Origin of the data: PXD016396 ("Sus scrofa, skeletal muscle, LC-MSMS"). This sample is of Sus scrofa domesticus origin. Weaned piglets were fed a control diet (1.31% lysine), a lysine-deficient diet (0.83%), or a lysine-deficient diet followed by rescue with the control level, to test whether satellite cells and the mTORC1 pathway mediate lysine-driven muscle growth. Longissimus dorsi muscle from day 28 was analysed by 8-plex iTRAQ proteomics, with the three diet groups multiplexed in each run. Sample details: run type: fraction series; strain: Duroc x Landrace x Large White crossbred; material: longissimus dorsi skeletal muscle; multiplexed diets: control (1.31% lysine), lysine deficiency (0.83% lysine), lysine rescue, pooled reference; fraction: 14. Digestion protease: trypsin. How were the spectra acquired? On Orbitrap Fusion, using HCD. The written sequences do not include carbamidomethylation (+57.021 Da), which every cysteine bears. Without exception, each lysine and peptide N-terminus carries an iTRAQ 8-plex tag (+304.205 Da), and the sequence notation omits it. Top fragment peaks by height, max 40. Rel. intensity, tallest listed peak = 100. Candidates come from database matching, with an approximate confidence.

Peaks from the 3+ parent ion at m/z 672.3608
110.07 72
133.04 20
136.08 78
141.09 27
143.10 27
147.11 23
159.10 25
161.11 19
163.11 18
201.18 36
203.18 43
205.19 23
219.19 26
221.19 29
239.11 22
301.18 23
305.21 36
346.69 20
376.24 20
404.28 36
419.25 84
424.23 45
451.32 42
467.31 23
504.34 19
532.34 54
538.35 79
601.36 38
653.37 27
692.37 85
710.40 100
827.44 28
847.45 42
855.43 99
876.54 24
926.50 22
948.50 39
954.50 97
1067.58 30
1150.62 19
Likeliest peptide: unknown
Precursor neutral mass: 2014.061 Da